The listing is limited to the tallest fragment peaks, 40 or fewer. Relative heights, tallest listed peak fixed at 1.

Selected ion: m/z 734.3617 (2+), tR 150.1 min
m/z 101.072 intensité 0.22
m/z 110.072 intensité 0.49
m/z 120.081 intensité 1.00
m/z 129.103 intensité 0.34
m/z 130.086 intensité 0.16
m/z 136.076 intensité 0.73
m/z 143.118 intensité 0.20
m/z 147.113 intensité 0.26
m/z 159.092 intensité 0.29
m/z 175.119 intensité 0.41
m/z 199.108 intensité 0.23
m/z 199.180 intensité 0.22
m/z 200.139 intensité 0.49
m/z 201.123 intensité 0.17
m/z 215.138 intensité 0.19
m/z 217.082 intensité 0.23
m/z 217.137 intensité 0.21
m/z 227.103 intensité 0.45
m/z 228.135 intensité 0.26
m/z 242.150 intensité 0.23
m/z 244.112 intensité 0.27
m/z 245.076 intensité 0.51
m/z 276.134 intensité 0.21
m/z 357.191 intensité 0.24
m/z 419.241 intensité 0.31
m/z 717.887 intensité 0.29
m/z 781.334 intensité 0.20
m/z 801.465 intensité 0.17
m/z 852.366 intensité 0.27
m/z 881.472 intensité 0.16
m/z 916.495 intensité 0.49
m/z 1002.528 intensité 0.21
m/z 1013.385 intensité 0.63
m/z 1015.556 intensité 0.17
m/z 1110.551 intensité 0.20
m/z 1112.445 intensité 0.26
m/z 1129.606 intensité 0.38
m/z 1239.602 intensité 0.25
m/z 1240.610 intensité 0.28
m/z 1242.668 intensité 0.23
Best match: DELSSWIQQSFK
Confidence: fairly high, 90%
Could also be: n/a
Molecular formula: C66H98N16O22
Theoretical neutral mass: 1466.7042 Da
Explained intensity: 26%
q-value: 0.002
Source protein: Reticulocalbin-2 (RCN2, A0A8V0ZZ91)
Location: 74-85
Protein's organism: Gallus gallus
Observed mass: 1466.709 Da
Residues the ladder does not order: D1-E2, S4-F11
Assigned peaks: {"147.113": "y1 +K", "1110.551": "y9", "245.076": "b2 +DE", "129.103": "y1-H2O", "130.086": "y1-NH3", "217.082": "a2", "101.072": "imm(Q)", "120.081": "imm(F)", "159.092": "imm(W)"}

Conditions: Sample details: organism: Gallus gallus; fraction: high-pH fraction 7. Proteolysis was carried out with trypsin. Acquisition details: instrument Q Exactive, fragmentation HCD.